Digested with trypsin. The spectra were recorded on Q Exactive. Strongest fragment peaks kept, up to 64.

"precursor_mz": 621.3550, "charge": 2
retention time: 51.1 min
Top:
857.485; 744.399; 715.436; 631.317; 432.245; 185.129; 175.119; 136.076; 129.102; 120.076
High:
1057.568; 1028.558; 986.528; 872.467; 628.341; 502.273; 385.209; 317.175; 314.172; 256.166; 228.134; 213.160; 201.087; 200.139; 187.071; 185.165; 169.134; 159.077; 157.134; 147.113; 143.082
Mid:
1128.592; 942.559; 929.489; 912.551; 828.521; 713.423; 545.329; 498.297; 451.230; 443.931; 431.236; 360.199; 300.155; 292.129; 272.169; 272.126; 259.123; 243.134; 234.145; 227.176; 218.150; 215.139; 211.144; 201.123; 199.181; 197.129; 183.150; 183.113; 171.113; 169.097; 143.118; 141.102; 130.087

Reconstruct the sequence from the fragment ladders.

A precursor at m/z 621.3550 with charge 2+ means a neutral mass of 1240.695 Da.

Here is the y series, read from the C-terminus and starting from water plus a proton (19.018):
y1 175.119: +156.101 = R
y3 360.199: +185.080 = a gap that may be A + N, or G + Q (this step gives no order)
y4 431.236: +71.037 = A
y5 502.273: +71.037 = A
y6 631.317: +129.044 = E
y7 744.399: +113.082 = L/I
y8 857.485: +113.086 = L/I
y9 986.528: +129.043 = E
y10 1057.568: +71.040 = A
y11 1128.592: +71.024 = A
MH+ exceeds the last y ion by 113.11, corresponding to L/I

b-ion ladder, read starting at the N-terminus, from a single proton (1.007):
b2 185.129: +184.122 = a gap that may be A + L/I (this step gives no order)
b3 256.166: +71.037 = A
b4 385.209: +129.043 = E
b5 498.297: +113.088 = L/I

The steps fix LAAELLEAA(185.080 Da)R, where a mass stands for residues that they leave open. Read L as L or I.

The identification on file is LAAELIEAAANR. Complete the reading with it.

185.080 = AN (calculated 185.080)
The peptide's calculated mass is 1240.678 Da.

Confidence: 0.90
Identified fragments: 157.134 (a2), 175.119 (y1), 185.129 (b2), 256.166 (b3), 272.126 (AAE internal), 314.172 (AEL internal), 360.199 (y3), 385.209 (b4), 431.236 (y4), 498.297 (b5), 502.273 (y5), 631.317 (y6), 744.399 (y7), 857.485 (y8), 986.528 (y9), 1057.568 (y10), 1128.592 (y11)